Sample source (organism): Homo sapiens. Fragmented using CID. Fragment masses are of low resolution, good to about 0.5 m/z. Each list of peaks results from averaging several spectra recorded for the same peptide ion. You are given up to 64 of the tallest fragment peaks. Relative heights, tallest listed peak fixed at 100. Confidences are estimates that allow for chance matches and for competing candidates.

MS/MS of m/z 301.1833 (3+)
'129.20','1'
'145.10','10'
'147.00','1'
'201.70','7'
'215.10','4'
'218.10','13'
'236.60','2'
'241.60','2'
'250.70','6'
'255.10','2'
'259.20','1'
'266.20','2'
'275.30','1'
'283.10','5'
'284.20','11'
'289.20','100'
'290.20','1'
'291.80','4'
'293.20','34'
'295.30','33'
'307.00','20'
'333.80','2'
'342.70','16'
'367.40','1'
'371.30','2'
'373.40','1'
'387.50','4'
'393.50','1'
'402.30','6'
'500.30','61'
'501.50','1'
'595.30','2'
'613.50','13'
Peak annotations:
218.10	y2 +AK
289.20	y3 +A
145.10	y3 2+
402.30	y4 +I
201.70	y4 2+
387.50	y7 2+ +IEE
371.30	b3 +KIE
500.30	b4 +E
250.70	b4 2+
613.50	b5 +I
307.00	b5 2+
342.70	b6 2+ +A
241.60	b4-H2O 2+
295.30	prec-H2O 3+
Shortlist: {"KIEEIAAK": "99%"}
PTMs: none
Elemental formula: C40H72N10O13
Theoretical neutral mass: 900.5280 Da
Bond coverage: 5 of 7
Organism: Homo sapiens